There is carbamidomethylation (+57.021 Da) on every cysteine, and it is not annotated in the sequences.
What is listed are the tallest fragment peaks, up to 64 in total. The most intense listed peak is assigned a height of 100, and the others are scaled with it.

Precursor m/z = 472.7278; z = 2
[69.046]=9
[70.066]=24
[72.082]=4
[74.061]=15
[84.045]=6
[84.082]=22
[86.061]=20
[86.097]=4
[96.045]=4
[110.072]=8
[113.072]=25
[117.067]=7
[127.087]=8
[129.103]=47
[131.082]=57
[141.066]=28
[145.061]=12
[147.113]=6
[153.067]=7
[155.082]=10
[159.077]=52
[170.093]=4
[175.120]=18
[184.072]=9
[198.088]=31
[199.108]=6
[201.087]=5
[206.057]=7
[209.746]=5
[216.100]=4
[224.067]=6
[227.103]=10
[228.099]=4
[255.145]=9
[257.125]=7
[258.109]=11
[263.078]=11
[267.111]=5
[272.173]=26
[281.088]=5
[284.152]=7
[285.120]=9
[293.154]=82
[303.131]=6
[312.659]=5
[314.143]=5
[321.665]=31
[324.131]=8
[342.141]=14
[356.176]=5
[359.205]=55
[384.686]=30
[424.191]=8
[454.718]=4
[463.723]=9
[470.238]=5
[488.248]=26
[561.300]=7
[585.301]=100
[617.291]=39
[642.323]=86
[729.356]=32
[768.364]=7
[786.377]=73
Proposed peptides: {"GTGSGPESPR": "secure, 99%"}
Modifications: none; Formula: C37H61N13O16; Theoretical neutral mass: 943.4359 Da; Explained intensity: 75%; Backbone bonds with an ion: 8 of 9; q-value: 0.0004; Measured neutral mass: 943.441 Da; Residues the ladder does not order: G1-T2
Peaks accounted for:
  175.120 y1+
  272.173 y2+
  359.205 y3+
  488.248 y4+
  585.301 y5+
  293.154 y5++
  642.323 y6+
  321.665 y6++
  729.356 y7+
  786.377 y8+
  159.077 b2+
  216.100 b3+
  303.131 b4+
  255.145 y2-NH3+
  470.238 y4-H2O+
  284.152 y5-H2O++
  312.659 y6-H2O++
  356.176 y7-H2O++
  768.364 y8-H2O+
  384.686 y8-H2O++
  141.066 b2-H2O+
  198.088 b3-H2O+
  285.120 b4-H2O+
  342.141 b5-H2O+
  131.082 a2+
  463.723 precursor-H2O++
  117.067 GS-CO internal
  127.087 GP-CO internal
  145.061 GS internal
  155.082 GP internal
  199.108 PE-CO internal
  227.103 PE internal
  70.066 imm. P
  74.061 imm. T
  84.045 imm. E-H2O

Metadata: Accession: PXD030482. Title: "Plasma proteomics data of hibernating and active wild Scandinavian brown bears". Origin (species): Ursus arctos arctos. EDTA plasma denatured with deoxycholate, reduced, alkylated, 50K MWCO filtration, permeate trypsin digested, StageTip desalted; nanoLC (C18, 60 min gradient) Q Exactive HF, data-dependent top-20 HCD, positive mode. Experimental condition: material: blood plasma (EDTA); extract: 50K MWCO filter permeate. Digest: trypsin. The peptide ions were fragmented by HCD; the mass spectrometer was Q Exactive HF.